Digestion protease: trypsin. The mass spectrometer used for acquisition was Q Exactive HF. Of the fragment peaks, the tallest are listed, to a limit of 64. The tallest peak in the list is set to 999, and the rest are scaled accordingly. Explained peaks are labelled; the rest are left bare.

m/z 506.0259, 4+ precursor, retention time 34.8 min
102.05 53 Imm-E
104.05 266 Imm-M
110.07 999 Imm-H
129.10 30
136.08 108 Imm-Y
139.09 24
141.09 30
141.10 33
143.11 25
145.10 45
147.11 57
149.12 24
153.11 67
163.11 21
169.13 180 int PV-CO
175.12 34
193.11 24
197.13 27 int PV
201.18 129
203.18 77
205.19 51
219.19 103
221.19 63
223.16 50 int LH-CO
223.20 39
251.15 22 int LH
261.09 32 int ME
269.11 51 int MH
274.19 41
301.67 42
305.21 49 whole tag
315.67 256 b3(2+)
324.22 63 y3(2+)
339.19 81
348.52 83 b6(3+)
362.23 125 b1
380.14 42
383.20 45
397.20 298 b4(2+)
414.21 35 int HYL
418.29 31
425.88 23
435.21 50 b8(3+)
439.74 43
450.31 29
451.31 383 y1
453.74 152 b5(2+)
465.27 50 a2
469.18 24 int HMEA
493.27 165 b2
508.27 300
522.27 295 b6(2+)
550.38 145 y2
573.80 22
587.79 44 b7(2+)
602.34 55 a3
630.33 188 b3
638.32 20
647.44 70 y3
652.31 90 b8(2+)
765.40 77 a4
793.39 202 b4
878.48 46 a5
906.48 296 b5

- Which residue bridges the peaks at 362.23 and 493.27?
  The distance between the peaks is 131.04, which fits the residue mass of methionine (M), 131.04.

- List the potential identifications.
  [iTRAQ8plex]-GMHYLHMEAPVK[iTRAQ8plex] 99%

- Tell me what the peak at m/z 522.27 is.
  m/z 522.27 is assigned as b6(2+), that is, the first 6 residues (GMHYLH), charge 2+.

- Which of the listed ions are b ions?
  b1, b2, b3, b4, b5, b6, b7 and b8.

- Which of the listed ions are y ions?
  y1, y2 and y3.